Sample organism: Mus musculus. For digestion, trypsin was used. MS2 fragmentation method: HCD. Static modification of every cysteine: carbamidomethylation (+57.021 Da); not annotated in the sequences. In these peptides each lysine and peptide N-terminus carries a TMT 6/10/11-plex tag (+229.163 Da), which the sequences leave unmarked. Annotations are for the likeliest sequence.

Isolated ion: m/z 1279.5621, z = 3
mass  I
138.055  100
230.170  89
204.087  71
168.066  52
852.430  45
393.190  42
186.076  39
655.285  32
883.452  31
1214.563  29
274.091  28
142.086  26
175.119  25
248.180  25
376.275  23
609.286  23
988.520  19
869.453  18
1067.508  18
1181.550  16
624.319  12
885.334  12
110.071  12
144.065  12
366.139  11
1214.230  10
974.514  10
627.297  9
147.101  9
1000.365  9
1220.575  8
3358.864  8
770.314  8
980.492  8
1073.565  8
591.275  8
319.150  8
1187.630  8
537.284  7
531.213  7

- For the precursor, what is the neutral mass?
  3835.664 Da = 3 × (m/z − 1.00728).

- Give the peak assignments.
  175.12: y1; 393.19: y3; 655.29: y5; 770.31: y6; 885.33: y7; 1000.37: y8; 537.28: b3; 624.32: b4; 852.43: b6; 980.49: b7; 1067.51: b8; 883.45: b12++; 988.52: b14++; 1073.57: b16++; 1187.63: b18++; 230.17: tag ion

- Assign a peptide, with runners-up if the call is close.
  GYSSLDQSPDEKPLVALDT(+79.97)DS(+79.97)DDDFDMSR
Probability: 99%